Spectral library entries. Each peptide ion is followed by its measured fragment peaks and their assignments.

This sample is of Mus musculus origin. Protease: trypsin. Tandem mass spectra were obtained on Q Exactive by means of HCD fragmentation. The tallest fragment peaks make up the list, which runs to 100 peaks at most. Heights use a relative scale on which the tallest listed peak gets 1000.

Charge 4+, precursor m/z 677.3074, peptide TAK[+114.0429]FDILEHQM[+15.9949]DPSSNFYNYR
Mz 615.287 Int 1000 = y4
Mz 452.224 Int 578 = y3
Mz 762.353 Int 433 = y5
Mz 780.361 Int 385 = b12^2
Mz 415.229 Int 277 = b3
Mz 977.503 Int 275
Mz 876.398 Int 221 = y6
Mz 489.254 Int 189
Mz 963.429 Int 186 = y7
Mz 694.319 Int 164
Mz 946.410 Int 159 = y7-NH3
Mz 338.182 Int 137 = y2
Mz 1145.490 Int 134
Mz 880.453 Int 131
Mz 770.306 Int 114
Mz 790.407 Int 113 = b6
Mz 859.371 Int 94 = y6-NH3
Mz 819.366 Int 92
Mz 793.413 Int 91
Mz 772.341 Int 88
Mz 435.197 Int 84 = y3-NH3
Mz 998.418 Int 82
Mz 202.082 Int 81 = int(SN)
Mz 646.352 Int 80
Mz 528.184 Int 72 = int(HQM[+15.9949]D)
Mz 657.225 Int 71
Mz 731.863 Int 71
Mz 321.155 Int 66 = y2-NH3
Mz 972.932 Int 63 = b16^2
Mz 883.401 Int 63
Mz 966.423 Int 62
Mz 771.341 Int 61
Mz 906.909 Int 60 = b15-H2O^2
Mz 863.405 Int 58 = b14-H2O^2
Mz 1053.459 Int 58
Mz 386.165 Int 56 = int(PSSN)
Mz 381.675 Int 54
Mz 618.319 Int 35 = int(K[+114.0429]FDI)
Mz 283.143 Int 34 = int(FY-CO)
Mz 1081.485 Int 34
Mz 550.262 Int 33
Mz 863.896 Int 33 = b14-NH3^2
Mz 505.236 Int 31 = int(K[+114.0429]FD)
Mz 1033.434 Int 31 = y8-NH3
Mz 598.262 Int 31 = y4-NH3
Mz 723.344 Int 30
Mz 234.122 Int 30 = int(NF-CO)
Mz 467.194 Int 29
Mz 662.314 Int 29
Mz 748.354 Int 28
Mz 532.771 Int 27
Mz 872.403 Int 26 = b14^2
Mz 1064.532 Int 25
Mz 304.128 Int 25
Mz 562.297 Int 25 = b4
Mz 1311.552 Int 24
Mz 755.365 Int 24
Mz 916.424 Int 23
Mz 903.489 Int 23 = b7
Mz 671.307 Int 23
Mz 1030.461 Int 22
Mz 397.218 Int 22 = b3-H2O
Mz 565.746 Int 22 = y9-NH3^2
Mz 217.096 Int 22
Mz 886.890 Int 22
Mz 928.378 Int 22
Mz 786.355 Int 22
Mz 342.176 Int 22
Mz 566.932 Int 21
Mz 262.116 Int 21 = int(NF)
Mz 1559.721 Int 21 = b12
Mz 649.325 Int 21 = b10^2
Mz 215.138 Int 21
Mz 270.108 Int 21
Mz 369.119 Int 20
Mz 390.213 Int 19 = int(K[+114.0429]F)
Mz 685.314 Int 19
Mz 308.147 Int 19 = y4^2
Mz 425.183 Int 18 = int(NFY)
Mz 362.219 Int 18 = int(K[+114.0429]F-CO)
Mz 581.231 Int 18
Mz 311.136 Int 18 = int(FY)
Mz 576.287 Int 18
Mz 201.123 Int 18
Mz 371.199 Int 16
Mz 243.145 Int 16
Mz 254.113 Int 16
Mz 187.143 Int 16
Mz 213.087 Int 15 = int(DP)
Match probability: 0.90

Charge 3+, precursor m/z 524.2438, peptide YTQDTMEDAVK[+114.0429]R
Mz 136.076 Int 1000 = Imm-Y
Mz 702.387 Int 563 = y5
Mz 831.431 Int 452 = y6
Mz 417.256 Int 413 = y2
Mz 516.326 Int 390 = y3
Mz 587.362 Int 380 = y4
Mz 192.102 Int 340
Mz 237.123 Int 323 = a2
Mz 175.119 Int 234 = y1
Mz 609.250 Int 156 = b5
Mz 345.140 Int 149 = int(TQD)
Mz 1178.540 Int 127 = y9
Mz 265.117 Int 119 = b2
Mz 591.238 Int 114 = b5-H2O
Mz 962.468 Int 106 = y7
Mz 227.066 Int 104 = int(ED-H2O)
Mz 1063.512 Int 103 = y8
Mz 813.428 Int 99 = y6-H2O
Mz 588.357 Int 95
Mz 230.113 Int 88 = int(TQ)
Mz 244.092 Int 78 = int(QD)
Mz 119.081 Int 77
Mz 508.205 Int 76 = b4
Mz 645.302 Int 73 = y10-H2O^2+i
Mz 328.115 Int 73
Mz 644.800 Int 73 = y10-H2O^2
Mz 245.076 Int 69 = int(ED)
Mz 722.282 Int 65 = b6-H2O
Mz 119.049 Int 65
Mz 327.131 Int 61 = int(TQD-H2O)
Mz 400.229 Int 60 = y2-NH3
Mz 129.102 Int 59
Mz 740.292 Int 58 = b6
Mz 383.156 Int 57
Mz 261.090 Int 56 = int(ME)
Mz 217.081 Int 54 = int(DT)
Mz 360.235 Int 54
Mz 159.076 Int 34 = int(DA-CO)
Mz 205.100 Int 33 = int(TM-CO)
Mz 513.802 Int 33
Mz 258.667 Int 32 = y3^2
Mz 202.086 Int 30
Mz 233.096 Int 30 = int(TM)
Mz 393.177 Int 29 = b3
Mz 230.155 Int 28
Mz 731.732 Int 28
Mz 247.106 Int 28 = b2-H2O
Mz 428.175 Int 28
Mz 459.155 Int 26
Mz 375.166 Int 26 = b3-H2O
Mz 407.215 Int 26 = y6-H2O^2
Mz 147.112 Int 26
Mz 573.235 Int 25
Mz 362.135 Int 25 = int(TME)
Mz 330.111 Int 24
Mz 365.147 Int 24
Mz 294.186 Int 24 = y4^2
Mz 199.070 Int 24 = int(DT-H2O)
Mz 459.303 Int 23
Mz 212.102 Int 23 = int(TQ-H2O)
Mz 446.186 Int 23 = int(TQDT)
Mz 115.050 Int 23
Mz 120.080 Int 23
Mz 195.076 Int 22
Mz 187.070 Int 22 = int(DA)
Mz 143.118 Int 20
Mz 685.360 Int 20 = y5-NH3
Mz 110.071 Int 19
Mz 310.103 Int 19
Mz 376.116 Int 19 = int(MED)
Mz 378.705 Int 19
Mz 774.403 Int 18
Mz 814.413 Int 18 = y6-NH3
Mz 230.082 Int 17
Mz 157.097 Int 17
Mz 240.135 Int 17
Mz 240.096 Int 16
Mz 282.127 Int 16
Mz 130.050 Int 15
Mz 130.086 Int 14
Mz 144.065 Int 14
Match probability: 0.99

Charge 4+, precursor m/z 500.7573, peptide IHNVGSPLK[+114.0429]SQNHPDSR
Mz 251.150 Int 1000 = b2
Mz 586.987 Int 995
Mz 262.151 Int 676 = y2
Mz 559.302 Int 670
Mz 550.810 Int 590
Mz 464.903 Int 484 = y11^3
Mz 474.228 Int 428 = y4
Mz 223.155 Int 410 = a2
Mz 406.860 Int 409
Mz 440.491 Int 323
Mz 410.219 Int 275
Mz 591.784 Int 271 = y9^2
Mz 593.316 Int 244
Mz 608.316 Int 234 = b6
Mz 173.055 Int 220
Mz 472.243 Int 219
Mz 504.946 Int 214
Mz 749.355 Int 212
Mz 200.139 Int 211
Mz 470.716 Int 210 = y8^2
Mz 554.636 Int 207
Mz 772.443 Int 207
Mz 590.301 Int 202 = b6-H2O
Mz 234.123 Int 120
Mz 940.422 Int 113 = y8
Mz 343.172 Int 111
Mz 175.119 Int 111 = y1
Mz 576.295 Int 111
Mz 581.310 Int 107
Mz 443.735 Int 103
Mz 166.060 Int 103
Mz 365.190 Int 101 = b3
Mz 281.056 Int 93
Mz 409.718 Int 92
Mz 440.743 Int 91
Mz 544.624 Int 89
Mz 636.311 Int 87
Mz 522.299 Int 85
Mz 201.098 Int 84
Mz 818.432 Int 84
Mz 599.313 Int 82
Mz 141.102 Int 82
Mz 563.812 Int 79
Mz 485.931 Int 78
Mz 381.205 Int 77
Mz 492.255 Int 76
Mz 568.286 Int 74
Mz 1792.068 Int 74
Mz 271.140 Int 73 = int(NVG)
Mz 182.081 Int 72
Mz 696.851 Int 71 = y11^2
Mz 732.338 Int 70
Mz 439.714 Int 70
Mz 316.208 Int 70
Mz 768.876 Int 68 = y13^2
Mz 406.906 Int 67
Mz 330.179 Int 66
Mz 424.220 Int 66
Mz 426.891 Int 62
Mz 183.150 Int 58
Mz 165.056 Int 58
Mz 335.673 Int 57
Mz 218.636 Int 55
Match probability: 0.99